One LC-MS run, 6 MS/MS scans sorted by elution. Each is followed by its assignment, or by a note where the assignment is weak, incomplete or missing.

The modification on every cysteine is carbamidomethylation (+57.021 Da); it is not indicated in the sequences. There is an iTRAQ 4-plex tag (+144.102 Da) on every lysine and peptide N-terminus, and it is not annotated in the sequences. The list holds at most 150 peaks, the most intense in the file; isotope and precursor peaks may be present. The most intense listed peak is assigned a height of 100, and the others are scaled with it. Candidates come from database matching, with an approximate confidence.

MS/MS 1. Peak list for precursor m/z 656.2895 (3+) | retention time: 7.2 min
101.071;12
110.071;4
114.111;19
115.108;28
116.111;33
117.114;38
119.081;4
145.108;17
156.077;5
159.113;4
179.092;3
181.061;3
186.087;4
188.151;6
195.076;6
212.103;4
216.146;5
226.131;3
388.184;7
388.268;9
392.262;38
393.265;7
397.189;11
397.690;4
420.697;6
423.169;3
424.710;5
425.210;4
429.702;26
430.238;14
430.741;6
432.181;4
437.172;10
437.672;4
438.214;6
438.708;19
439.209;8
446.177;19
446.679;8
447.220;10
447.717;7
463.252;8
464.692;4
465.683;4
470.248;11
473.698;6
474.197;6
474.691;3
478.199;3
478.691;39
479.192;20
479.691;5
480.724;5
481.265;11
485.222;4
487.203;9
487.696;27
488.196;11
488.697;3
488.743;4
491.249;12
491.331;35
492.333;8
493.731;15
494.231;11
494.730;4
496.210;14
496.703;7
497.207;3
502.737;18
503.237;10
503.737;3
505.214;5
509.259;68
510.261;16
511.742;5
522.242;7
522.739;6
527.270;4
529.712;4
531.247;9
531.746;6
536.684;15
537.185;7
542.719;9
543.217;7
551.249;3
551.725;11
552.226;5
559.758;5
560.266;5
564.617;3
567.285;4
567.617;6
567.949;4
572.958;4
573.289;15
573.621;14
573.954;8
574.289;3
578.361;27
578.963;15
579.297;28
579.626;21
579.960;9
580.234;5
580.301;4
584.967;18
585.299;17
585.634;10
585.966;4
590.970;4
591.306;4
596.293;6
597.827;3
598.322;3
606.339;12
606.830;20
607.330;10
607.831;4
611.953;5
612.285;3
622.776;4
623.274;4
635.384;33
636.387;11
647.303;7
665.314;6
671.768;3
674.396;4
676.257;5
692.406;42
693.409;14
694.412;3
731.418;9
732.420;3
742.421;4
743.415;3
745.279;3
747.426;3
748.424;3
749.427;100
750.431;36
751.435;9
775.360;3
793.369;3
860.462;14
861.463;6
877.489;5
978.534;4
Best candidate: ASSHS(ph)S(ph)QTQGGGSVTK [85%]; else ASS(ph)HSS(ph)QTQGGGSVTK [10%]
Mods: phosphorylation on S5 and phosphorylation on S6; Error: +1.5 ppm; Backbone bonds with an ion: 10 of 15; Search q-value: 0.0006; Measured neutral mass: 1965.847 Da; Residues whose order the peaks leave open: S2-H4, S5-Q7, T15-K16
What each peak is for the first candidate:
- 392.262: y2
- 491.331: y3
- 578.361: y4
- 635.384: y5
- 692.406: y6
- 749.427: y7
- 877.489: y8
- 978.534: y9
- 216.146: b1
- 527.270: b4
- 674.396: y6-H2O
- 731.418: y7-H2O
- 860.462: y8-NH3
- 430.238: y8-H2O(2+)
- 509.259: b4-H2O
- 596.293: b5-H3PO4
- 676.257: b5-H2O
- 446.177: b7-H3PO4(2+)
- 496.703: b8-H3PO4(2+)
- 536.684: b8-H2O(2+)
- 188.151: a1
- 186.087: internal QG
- 101.071: immonium Q
- 110.071: immonium H
- 145.108: tag ion
- 114.111: reporter
- 115.108: reporter
- 116.111: reporter
- 117.114: reporter
- 393.265: y2 isotope
- 430.741: y8-H2O(2+) isotope
- 446.679: b7-H3PO4(2+) isotope
- 492.333: y3 isotope
- 497.207: b8-H3PO4(2+) isotope
- 510.261: b4-H2O isotope
- 537.185: b8-H2O(2+) isotope
- 636.387: y5 isotope
- 693.409: y6 isotope
- 694.412: y6 2nd isotope
- 732.420: y7-H2O isotope
- 750.431: y7 isotope
- 751.435: y7 2nd isotope
- 861.463: y8-NH3 isotope

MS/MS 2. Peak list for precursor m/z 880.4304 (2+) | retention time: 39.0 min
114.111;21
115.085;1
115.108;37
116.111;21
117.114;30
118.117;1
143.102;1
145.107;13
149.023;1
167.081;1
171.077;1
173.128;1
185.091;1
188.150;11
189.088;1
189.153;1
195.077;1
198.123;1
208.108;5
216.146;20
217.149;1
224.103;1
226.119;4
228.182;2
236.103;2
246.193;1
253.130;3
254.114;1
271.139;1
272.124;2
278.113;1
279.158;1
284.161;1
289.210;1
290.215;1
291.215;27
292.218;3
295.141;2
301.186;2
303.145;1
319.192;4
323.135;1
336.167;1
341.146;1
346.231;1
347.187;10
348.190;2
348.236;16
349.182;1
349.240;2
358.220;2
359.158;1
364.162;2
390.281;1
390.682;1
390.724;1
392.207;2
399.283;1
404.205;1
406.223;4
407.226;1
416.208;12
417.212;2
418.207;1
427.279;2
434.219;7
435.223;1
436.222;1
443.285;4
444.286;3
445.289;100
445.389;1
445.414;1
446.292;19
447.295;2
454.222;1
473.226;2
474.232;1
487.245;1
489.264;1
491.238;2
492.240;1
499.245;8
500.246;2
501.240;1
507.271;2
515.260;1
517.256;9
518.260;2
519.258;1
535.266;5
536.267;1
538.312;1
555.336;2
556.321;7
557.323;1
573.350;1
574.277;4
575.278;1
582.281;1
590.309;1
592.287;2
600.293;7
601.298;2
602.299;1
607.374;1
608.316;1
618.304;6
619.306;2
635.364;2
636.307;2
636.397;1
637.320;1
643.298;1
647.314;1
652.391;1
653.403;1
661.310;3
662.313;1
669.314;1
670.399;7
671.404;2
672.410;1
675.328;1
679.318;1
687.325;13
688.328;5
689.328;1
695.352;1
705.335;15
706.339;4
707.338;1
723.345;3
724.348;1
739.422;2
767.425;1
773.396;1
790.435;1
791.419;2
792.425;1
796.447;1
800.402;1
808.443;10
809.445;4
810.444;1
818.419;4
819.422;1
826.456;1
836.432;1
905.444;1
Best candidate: AMSTTSISS(ph)PQPGK [80%]; else AMSTTSIS(ph)SPQPGK [15%]
Measured neutral mass: 1758.846 Da
What each peak is for the first candidate:
- 291.215: y1
- 348.236: y2
- 445.289: y3
- 573.350: y4
- 670.399: y5
- 216.146: b1
- 347.187: b2
- 434.219: b3
- 535.266: b4
- 636.307: b5
- 723.345: b6
- 836.432: b7
- 427.279: y3-H2O
- 555.336: y4-H2O
- 556.321: y4-NH3
- 739.422: y6-H3PO4
- 826.456: y7-H3PO4
- 416.208: b3-H2O
- 517.256: b4-H2O
- 618.304: b5-H2O
- 705.335: b6-H2O
- 818.419: b7-H2O
- 905.444: b8-H2O
- 188.150: a1
- 319.192: a2
- 406.223: a3
- 507.271: a4
- 608.316: a5
- 695.352: a6
- 171.077: internal ST-H2O
- 189.088: internal ST
- 198.123: internal PQ-CO
- 226.119: internal PQ
- 145.107: tag ion
- 114.111: reporter
- 115.108: reporter
- 116.111: reporter
- 117.114: reporter
- 118.117: reporter isotope
- 189.153: a1 isotope
- 217.149: b1 isotope
- 292.218: y1 isotope
- 348.190: b2 isotope
- 349.240: y2 isotope
- 407.226: a3 isotope
- 417.212: b3-H2O isotope
- 435.223: b3 isotope
- 436.222: b3 2nd isotope
- 446.292: y3 isotope
- 447.295: y3 2nd isotope
- 518.260: b4-H2O isotope
- 519.258: b4-H2O 2nd isotope
- 536.267: b4 isotope
- 557.323: y4-NH3 isotope
- 619.306: b5-H2O isotope
- 671.404: y5 isotope
- 672.410: y5 2nd isotope
- 706.339: b6-H2O isotope
- 707.338: b6-H2O 2nd isotope
- 724.348: b6 isotope
- 819.422: b7-H2O isotope

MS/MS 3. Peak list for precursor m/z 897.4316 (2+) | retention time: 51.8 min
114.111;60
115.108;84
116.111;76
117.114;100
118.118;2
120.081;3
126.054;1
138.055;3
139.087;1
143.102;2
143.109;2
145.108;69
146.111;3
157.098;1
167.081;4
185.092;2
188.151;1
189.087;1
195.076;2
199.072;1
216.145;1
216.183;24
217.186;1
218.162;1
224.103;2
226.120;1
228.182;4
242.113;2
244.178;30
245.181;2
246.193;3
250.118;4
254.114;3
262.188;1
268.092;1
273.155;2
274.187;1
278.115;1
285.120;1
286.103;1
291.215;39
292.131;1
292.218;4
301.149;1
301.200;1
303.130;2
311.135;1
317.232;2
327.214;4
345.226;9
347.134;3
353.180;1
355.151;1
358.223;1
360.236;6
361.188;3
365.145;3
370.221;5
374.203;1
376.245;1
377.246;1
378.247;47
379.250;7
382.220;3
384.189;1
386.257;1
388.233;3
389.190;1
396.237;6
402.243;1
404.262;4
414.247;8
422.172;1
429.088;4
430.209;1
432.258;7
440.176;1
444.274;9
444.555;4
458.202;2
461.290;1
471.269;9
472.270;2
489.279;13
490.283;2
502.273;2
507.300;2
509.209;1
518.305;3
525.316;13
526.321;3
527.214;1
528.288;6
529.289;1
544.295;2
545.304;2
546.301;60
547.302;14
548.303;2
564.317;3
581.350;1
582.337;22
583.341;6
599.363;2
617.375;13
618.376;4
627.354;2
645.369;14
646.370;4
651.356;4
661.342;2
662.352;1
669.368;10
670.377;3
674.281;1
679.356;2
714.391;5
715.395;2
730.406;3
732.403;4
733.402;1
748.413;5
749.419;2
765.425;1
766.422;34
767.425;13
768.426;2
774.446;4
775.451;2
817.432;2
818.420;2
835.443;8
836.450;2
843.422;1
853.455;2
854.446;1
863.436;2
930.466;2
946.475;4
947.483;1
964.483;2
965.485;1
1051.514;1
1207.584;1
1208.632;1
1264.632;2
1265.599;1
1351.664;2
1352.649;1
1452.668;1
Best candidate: VTSGGVSES(ph)PSGFSK [95%]
Mods: phosphorylation on S9; Error: -0.1 ppm; Backbone bonds with an ion: 13 of 14; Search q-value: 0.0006; Measured neutral mass: 1792.849 Da; Residues whose order the peaks leave open: E8-S9
What each peak is:
- 291.215: y1
- 378.247: y2
- 525.316: y3
- 582.337: y4
- 669.368: y5
- 766.422: y6
- 244.178: b1
- 345.226: b2
- 432.258: b3
- 489.279: b4
- 546.301: b5
- 645.369: b6
- 732.403: b7
- 274.187: y1-NH3
- 360.236: y2-H2O
- 651.356: y5-H2O
- 748.413: y6-H2O
- 835.443: y7-H3PO4
- 964.483: y8-H3PO4
- 1051.514: y9-H3PO4
- 1264.632: y12-H3PO4
- 1351.664: y13-H3PO4
- 327.214: b2-H2O
- 414.247: b3-H2O
- 471.269: b4-H2O
- 528.288: b5-H2O
- 627.354: b6-H2O
- 714.391: b7-H2O
- 930.466: b9-H3PO4
- 216.183: a1
- 317.232: a2
- 404.262: a3
- 518.305: a5
- 617.375: a6
- 157.098: internal GV
- 167.081: internal PS-H2O
- 185.092: internal PS
- 189.087: internal TS
- 224.103: internal PSG-H2O
- 242.113: internal PSG
- 292.131: internal SGF
- 301.149: internal SGGV
- 303.130: internal TSGG
- 120.081: immonium F
- 145.108: tag ion
- 114.111: reporter
- 115.108: reporter
- 116.111: reporter
- 117.114: reporter
- 118.118: reporter isotope
- 146.111: tag ion isotope
- 217.186: a1 isotope
- 245.181: b1 isotope
- 292.218: y1 isotope
- 379.250: y2 isotope
- 472.270: b4-H2O isotope
- 490.283: b4 isotope
- 526.321: y3 isotope
- 529.289: b5-H2O isotope
- 547.302: b5 isotope
- 548.303: b5 2nd isotope
- 583.341: y4 isotope
- 618.376: a6 isotope
- 646.370: b6 isotope
- 670.377: y5 isotope
- 715.395: b7-H2O isotope
- 733.402: b7 isotope
- 749.419: y6-H2O isotope
- 767.425: y6 isotope
- 768.426: y6 2nd isotope
- 836.450: y7-H3PO4 isotope
- 965.485: y8-H3PO4 isotope

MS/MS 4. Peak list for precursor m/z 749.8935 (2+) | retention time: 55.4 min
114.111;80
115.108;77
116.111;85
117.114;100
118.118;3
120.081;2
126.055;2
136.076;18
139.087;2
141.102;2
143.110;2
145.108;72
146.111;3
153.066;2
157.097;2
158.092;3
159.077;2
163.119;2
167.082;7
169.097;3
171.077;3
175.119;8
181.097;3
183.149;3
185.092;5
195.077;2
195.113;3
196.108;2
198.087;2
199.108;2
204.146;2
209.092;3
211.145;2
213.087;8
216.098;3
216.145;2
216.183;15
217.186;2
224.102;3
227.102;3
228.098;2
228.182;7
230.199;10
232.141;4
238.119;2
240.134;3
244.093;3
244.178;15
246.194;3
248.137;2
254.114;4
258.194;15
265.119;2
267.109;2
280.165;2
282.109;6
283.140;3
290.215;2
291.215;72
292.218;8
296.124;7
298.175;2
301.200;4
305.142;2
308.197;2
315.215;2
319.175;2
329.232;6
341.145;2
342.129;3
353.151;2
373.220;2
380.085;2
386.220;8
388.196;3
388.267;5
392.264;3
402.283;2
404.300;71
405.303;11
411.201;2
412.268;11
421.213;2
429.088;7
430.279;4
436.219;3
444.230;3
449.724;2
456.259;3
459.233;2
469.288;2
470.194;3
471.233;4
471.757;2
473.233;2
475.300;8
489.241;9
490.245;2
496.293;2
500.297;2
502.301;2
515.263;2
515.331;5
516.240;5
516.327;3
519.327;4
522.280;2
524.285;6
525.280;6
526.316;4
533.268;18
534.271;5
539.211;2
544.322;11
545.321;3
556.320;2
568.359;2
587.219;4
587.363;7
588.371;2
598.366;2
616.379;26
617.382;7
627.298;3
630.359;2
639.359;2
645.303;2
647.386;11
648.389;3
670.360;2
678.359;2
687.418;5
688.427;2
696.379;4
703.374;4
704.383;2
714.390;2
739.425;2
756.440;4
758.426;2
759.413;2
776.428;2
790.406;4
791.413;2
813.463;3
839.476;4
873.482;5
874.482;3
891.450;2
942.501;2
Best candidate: LATNTS(ph)APDLK [85%]; else LATNT(ph)SAPDLK [15%]
Mods: phosphorylation on S6; Error: +2.7 ppm; Backbone bonds with an ion: 9 of 10; Measured neutral mass: 1497.772 Da; Residues whose order the peaks leave open: T5-S6
What each peak is for the first candidate:
- 291.215: y1
- 404.300: y2
- 519.327: y3
- 616.379: y4
- 687.418: y5
- 258.194: b1
- 329.232: b2
- 430.279: b3
- 544.322: b4
- 502.301: y3-NH3
- 598.366: y4-H2O
- 756.440: y6-H3PO4
- 412.268: b3-H2O
- 526.316: b4-H2O
- 714.390: b6-H3PO4
- 230.199: a1
- 402.283: a3
- 516.327: a4
- 145.108: tag ion
- 114.111: reporter
- 115.108: reporter
- 116.111: reporter
- 117.114: reporter
- 118.118: reporter isotope
- 146.111: tag ion isotope
- 292.218: y1 isotope
- 405.303: y2 isotope
- 545.321: b4 isotope
- 617.382: y4 isotope
- 688.427: y5 isotope

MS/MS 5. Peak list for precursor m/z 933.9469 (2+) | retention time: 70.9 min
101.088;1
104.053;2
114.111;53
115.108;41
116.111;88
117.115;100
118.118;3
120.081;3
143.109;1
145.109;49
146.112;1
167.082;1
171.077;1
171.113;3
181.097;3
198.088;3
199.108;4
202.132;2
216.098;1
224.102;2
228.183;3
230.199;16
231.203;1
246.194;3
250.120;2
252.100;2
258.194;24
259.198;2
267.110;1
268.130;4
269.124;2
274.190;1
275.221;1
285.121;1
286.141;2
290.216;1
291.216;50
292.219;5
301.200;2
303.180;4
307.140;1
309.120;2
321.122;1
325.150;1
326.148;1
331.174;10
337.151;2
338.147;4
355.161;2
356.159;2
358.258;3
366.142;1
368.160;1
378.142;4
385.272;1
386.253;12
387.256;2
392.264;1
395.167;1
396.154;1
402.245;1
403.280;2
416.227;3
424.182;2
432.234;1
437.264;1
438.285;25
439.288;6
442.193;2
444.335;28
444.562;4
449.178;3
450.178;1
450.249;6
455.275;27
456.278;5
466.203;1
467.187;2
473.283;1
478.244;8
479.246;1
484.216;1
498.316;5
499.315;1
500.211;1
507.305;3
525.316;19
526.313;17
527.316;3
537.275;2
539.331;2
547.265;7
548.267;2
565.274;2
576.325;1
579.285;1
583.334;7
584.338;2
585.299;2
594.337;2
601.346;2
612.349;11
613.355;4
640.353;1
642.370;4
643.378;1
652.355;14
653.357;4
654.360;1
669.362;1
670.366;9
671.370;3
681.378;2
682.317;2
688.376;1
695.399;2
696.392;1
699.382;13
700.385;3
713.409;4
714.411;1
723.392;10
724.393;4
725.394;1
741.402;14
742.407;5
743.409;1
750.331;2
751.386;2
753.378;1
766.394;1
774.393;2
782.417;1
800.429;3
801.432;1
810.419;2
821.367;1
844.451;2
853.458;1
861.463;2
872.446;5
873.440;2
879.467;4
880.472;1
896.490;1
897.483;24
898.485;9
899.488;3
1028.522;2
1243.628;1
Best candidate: LQS(ph)AGSAMPTSSSFK [98%]
Mods: phosphorylation on S3; Error: -2.4 ppm; Backbone bonds with an ion: 10 of 14; Measured neutral mass: 1865.879 Da; Residues whose order the peaks leave open: S3-A7
What each peak is:
- 291.216: y1
- 438.285: y2
- 525.316: y3
- 612.349: y4
- 699.382: y5
- 800.429: y6
- 897.483: y7
- 1028.522: y8
- 258.194: b1
- 386.253: b2
- 274.190: y1-NH3
- 507.305: y3-H2O
- 594.337: y4-H2O
- 782.417: y6-H2O
- 879.467: y7-H2O
- 455.275: b3-H3PO4
- 526.313: b4-H3PO4
- 583.334: b5-H3PO4
- 670.366: b6-H3PO4
- 750.331: b6-H2O
- 741.402: b7-H3PO4
- 821.367: b7-H2O
- 872.446: b8-H3PO4
- 230.199: a1
- 358.258: a2
- 171.113: internal PT-CO
- 181.097: internal PT-H2O
- 198.088: internal AGS-H2O
- 199.108: internal PT
- 216.098: internal AGS
- 268.130: internal PTS-H2O
- 286.141: internal PTS
- 104.053: immonium M
- 120.081: immonium F
- 145.109: tag ion
- 114.111: reporter
- 115.108: reporter
- 116.111: reporter
- 117.115: reporter
- 118.118: reporter isotope
- 146.112: tag ion isotope
- 231.203: a1 isotope
- 259.198: b1 isotope
- 292.219: y1 isotope
- 387.256: b2 isotope
- 439.288: y2 isotope
- 456.278: b3-H3PO4 isotope
- 527.316: b4-H3PO4 isotope
- 584.338: b5-H3PO4 isotope
- 613.355: y4 isotope
- 671.370: b6-H3PO4 isotope
- 700.385: y5 isotope
- 742.407: b7-H3PO4 isotope
- 743.409: b7-H3PO4 2nd isotope
- 801.432: y6 isotope
- 880.472: y7-H2O isotope
- 898.485: y7 isotope
- 899.488: y7 2nd isotope

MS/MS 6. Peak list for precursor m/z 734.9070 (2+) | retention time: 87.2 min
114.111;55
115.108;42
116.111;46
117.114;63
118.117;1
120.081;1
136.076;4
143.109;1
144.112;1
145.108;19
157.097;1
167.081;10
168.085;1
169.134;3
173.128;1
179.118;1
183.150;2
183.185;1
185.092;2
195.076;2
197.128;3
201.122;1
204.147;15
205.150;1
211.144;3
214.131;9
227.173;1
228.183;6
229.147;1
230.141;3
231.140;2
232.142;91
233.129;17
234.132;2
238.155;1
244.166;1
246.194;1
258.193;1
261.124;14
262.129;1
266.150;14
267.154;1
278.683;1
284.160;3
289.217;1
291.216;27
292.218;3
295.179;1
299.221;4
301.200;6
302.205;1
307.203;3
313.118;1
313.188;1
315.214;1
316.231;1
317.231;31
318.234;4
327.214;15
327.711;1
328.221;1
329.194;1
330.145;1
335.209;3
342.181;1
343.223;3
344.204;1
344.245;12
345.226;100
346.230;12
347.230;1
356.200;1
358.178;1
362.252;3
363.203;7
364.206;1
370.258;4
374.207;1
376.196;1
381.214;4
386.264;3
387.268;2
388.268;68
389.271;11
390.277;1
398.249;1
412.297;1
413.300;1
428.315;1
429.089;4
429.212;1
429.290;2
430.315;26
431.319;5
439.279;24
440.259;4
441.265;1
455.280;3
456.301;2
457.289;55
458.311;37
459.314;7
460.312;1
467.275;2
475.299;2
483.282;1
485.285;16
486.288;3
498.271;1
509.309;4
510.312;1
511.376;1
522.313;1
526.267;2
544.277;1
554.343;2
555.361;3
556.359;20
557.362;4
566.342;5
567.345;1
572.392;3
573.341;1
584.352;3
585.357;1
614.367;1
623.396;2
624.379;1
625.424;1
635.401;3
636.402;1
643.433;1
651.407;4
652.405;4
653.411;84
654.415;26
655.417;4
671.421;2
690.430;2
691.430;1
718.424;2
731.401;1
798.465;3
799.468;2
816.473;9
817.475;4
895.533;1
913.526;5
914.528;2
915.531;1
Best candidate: SILPYPVS(ph)PK [99%]
Mods: phosphorylation on S8; Error: +0.8 ppm; Backbone bonds with an ion: 7 of 9; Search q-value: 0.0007; Measured neutral mass: 1467.799 Da; Residues whose order the peaks leave open: P6-S8
What each peak is:
- 291.216: y1
- 388.268: y2
- 376.196: y5(2+)
- 232.142: b1
- 345.226: b2
- 458.311: b3
- 555.361: b4
- 718.424: b5
- 370.258: y2-H2O
- 457.289: y3-H3PO4
- 556.359: y4-H3PO4
- 653.411: y5-H3PO4
- 816.473: y6-H3PO4
- 913.526: y7-H3PO4
- 327.214: b2-H2O
- 204.147: a1
- 317.231: a2
- 430.315: a3
- 690.430: a5
- 169.134: internal PV-CO
- 183.150: internal LP-CO
- 197.128: internal PV
- 211.144: internal LP
- 227.173: internal IL
- 233.129: internal PY-CO
- 261.124: internal PY
- 358.178: internal PYP
- 374.207: internal LPY
- 136.076: immonium Y
- 145.108: tag ion
- 114.111: reporter
- 115.108: reporter
- 116.111: reporter
- 117.114: reporter
- 118.117: reporter isotope
- 205.150: a1 isotope
- 234.132: internal PY-CO isotope
- 262.129: internal PY isotope
- 292.218: y1 isotope
- 318.234: a2 isotope
- 328.221: b2-H2O isotope
- 346.230: b2 isotope
- 347.230: b2 2nd isotope
- 389.271: y2 isotope
- 390.277: y2 2nd isotope
- 431.319: a3 isotope
- 459.314: b3 isotope
- 557.362: y4-H3PO4 isotope
- 654.415: y5-H3PO4 isotope
- 655.417: y5-H3PO4 2nd isotope
- 691.430: a5 isotope
- 817.475: y6-H3PO4 isotope
- 914.528: y7-H3PO4 isotope
- 915.531: y7-H3PO4 2nd isotope

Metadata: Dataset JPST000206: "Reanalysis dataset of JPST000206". In terms of species, the sample is from Homo sapiens. IMAC phosphopeptide enrichment, iTRAQ labelling (metastatic 116/117, parent 114/115), SCX fractionation, reversed-phase LC-MS/MS on LTQ Orbitrap Velos with HCD or CID fragmentation. Experimental condition: strain: HCT116; material: cells; extract: IMAC phosphopeptide enrichment; itraq mix: metastatic clone (116, 117) and non-metastatic parent clone (114, 115). The digest was prepared with trypsin. Data were collected on LTQ Orbitrap Velos.